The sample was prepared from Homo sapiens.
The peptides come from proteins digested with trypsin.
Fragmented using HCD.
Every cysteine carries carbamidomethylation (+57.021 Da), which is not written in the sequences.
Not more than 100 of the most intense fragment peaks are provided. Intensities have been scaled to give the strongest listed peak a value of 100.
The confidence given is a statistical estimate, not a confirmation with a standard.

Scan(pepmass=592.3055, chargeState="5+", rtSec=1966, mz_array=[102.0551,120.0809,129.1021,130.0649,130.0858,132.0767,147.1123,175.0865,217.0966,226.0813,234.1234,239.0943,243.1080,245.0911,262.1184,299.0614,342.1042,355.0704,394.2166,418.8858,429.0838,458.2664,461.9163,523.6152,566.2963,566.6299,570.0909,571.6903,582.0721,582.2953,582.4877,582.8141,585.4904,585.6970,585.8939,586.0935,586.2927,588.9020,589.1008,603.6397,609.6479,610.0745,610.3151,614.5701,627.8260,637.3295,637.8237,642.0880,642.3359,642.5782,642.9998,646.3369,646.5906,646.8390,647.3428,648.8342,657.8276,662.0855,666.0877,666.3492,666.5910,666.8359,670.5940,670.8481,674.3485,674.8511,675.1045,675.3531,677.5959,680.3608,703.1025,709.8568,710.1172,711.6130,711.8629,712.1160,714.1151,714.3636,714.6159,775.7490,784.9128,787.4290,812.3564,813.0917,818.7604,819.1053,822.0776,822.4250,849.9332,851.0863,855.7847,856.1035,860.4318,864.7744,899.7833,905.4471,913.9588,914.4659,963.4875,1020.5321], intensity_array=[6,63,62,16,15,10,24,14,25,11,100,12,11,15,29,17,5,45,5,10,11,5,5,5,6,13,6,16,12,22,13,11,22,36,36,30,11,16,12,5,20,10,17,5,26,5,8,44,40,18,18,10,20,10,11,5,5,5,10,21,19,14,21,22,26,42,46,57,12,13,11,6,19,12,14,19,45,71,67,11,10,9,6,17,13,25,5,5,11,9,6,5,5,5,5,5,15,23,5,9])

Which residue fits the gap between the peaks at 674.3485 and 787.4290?
The interval measures 113.0805 and matches leucine or isoleucine (L/I), residue mass 113.0841.

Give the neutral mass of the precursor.
The calculation (m/z − 1.00728) × 5 returns 2956.491 Da.

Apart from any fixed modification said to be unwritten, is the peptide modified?
No, there is none to report.

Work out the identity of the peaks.
y1: 147.11
y6: 674.35
y7: 787.43
y7++: 394.22
y8++: 458.27
y11++: 627.83
y11+++: 418.89
y14++: 784.91
y14+++: 523.62
y15+++: 566.63
y16++: 913.96
y16+++: 609.65
y17++: 963.49
y18+++: 680.36
y21+++: 775.75
y22+++: 818.76
b2: 262.12
b10++: 566.30
y1-H2O: 129.10
y1-NH3: 130.09
y16-NH3++: 905.45
b2-NH3: 245.09
a2: 234.12
prec-NH3^5: 588.90
E immonium: 102.06
F immonium: 120.08
prec-NH3^5 13C: 589.10
y16++ 13C: 914.47

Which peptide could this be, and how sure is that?
NFNQEGTKLVEESVKHSDKLNGNLEK (very strong, 99%)

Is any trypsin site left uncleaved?
3, after K8, K15 and K19.